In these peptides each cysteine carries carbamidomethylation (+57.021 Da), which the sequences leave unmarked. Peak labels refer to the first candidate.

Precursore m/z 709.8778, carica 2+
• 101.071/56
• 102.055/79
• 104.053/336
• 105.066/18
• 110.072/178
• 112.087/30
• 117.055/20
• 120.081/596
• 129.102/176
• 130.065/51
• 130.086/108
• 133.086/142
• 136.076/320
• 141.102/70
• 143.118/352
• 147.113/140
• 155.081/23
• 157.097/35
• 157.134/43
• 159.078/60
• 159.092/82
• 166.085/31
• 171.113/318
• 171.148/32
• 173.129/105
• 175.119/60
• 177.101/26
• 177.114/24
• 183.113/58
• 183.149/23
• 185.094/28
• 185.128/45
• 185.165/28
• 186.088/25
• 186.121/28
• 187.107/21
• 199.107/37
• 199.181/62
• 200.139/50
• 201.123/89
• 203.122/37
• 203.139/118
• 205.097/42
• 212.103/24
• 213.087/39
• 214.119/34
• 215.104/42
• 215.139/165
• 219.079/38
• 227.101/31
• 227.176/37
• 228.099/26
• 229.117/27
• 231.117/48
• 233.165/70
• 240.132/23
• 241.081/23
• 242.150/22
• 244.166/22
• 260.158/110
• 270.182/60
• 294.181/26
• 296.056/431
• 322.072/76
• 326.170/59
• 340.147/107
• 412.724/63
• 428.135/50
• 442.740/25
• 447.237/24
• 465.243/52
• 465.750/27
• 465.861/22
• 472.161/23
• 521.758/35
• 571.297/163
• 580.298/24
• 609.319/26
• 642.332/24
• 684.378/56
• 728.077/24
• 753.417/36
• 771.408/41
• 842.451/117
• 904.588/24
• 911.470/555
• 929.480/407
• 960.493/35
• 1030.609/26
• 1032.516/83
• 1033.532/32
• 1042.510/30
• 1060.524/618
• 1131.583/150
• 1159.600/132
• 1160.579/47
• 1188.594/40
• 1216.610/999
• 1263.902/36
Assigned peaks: 203.14 (y2), 260.16 (y3), 571.30 (b4), 684.38 (b5), 771.41 (b6), 842.45 (b7), 929.48 (b8), 465.24 (b8(2+)), 1060.52 (b9), 1159.60 (b10), 580.30 (b10(2+)), 1216.61 (b11), 185.13 (y2-H2O), 242.15 (y3-H2O), 753.42 (b6-H2O), 412.72 (b7-H2O(2+)), 911.47 (b8-H2O), 1042.51 (b9-H2O), 521.76 (b9-H2O(2+)), 129.10 (internal VG-CO), 143.12 (internal GL-CO), 157.10 (internal VG), 159.08 (internal SA), 171.11 (internal GL), 173.13 (internal LS-CO), 183.11 (internal LS-H2O), 201.12 (internal LS), 203.12 (internal MV-CO), 219.08 (internal SM), 229.12 (internal DL), 231.12 (internal MV), 270.18 (internal VGL), 104.05 (immonium M), 112.09 (immonium R-NH3), 159.09 (immonium W)
Candidate: RLWDLSASMVGLA
Confidence: near certain, 99%
Mods: none | Molecular formula: C63H103N17O18S | Precursor error: +1.6 ppm | Cleavages seen: 8 of 12 | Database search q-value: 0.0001 | Source protein: Uncharacterized protein isoform X1 (si:ch211-107o10.3, A0A8M2BG52) | Position in protein: 315-327 | Protein's organism: Danio rerio | Observed mass: 1417.741 Da | Order not shown by the fragments: R1-D4, L12-A13

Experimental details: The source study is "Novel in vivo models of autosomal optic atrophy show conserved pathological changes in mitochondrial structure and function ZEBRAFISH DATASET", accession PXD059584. Sample source (organism): Danio rerio. Recorded for this sample: material: larval heads. Cleavage enzyme: trypsin. The spectra were recorded on Q Exactive. Charge deconvolution was applied to those fragments whose charge was readable.